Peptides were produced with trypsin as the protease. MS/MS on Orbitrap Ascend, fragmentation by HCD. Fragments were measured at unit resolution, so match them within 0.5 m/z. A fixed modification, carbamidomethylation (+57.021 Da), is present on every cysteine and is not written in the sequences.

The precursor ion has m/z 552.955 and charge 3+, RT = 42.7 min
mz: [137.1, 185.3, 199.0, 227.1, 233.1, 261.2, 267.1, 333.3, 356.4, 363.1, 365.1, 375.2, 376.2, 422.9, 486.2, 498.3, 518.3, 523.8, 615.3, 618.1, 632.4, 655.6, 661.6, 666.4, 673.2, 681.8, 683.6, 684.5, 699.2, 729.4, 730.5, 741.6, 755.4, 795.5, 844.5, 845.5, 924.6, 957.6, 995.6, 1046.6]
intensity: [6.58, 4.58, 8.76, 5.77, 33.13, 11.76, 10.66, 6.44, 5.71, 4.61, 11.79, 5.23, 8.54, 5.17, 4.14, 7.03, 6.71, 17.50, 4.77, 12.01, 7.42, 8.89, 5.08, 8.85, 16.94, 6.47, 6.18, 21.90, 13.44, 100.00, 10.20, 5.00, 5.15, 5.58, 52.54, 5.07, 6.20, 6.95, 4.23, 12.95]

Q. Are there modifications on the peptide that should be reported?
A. Yes. On the peptide: a heavy SILAC label on K8 and a heavy SILAC label on R14.

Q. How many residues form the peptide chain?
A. Residues: 14.

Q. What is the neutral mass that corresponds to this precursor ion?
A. Multiplying (m/z − 1.00728) by 3 gives a neutral mass of 1655.843 Da.

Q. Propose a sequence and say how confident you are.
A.
1. FFQGMPEK[Label:13C(6)15N(2)]PTTTVR[Label:13C(6)15N(4)] [high, 99%]

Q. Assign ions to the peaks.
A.
ion	m/z
y1	185.3
y4	486.2
y6	684.5
y9	1046.6
y9^2	523.8
y11^2	618.1
y12^2	681.8
y13^2	755.4
y6-H2O	666.4
a2 or y2-NH3	267.1
y12-H2O^2 or y12-NH3^2	673.2

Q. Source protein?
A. DNA mismatch repair protein Msh2 (MSH2, P43246), residues 22 to 35.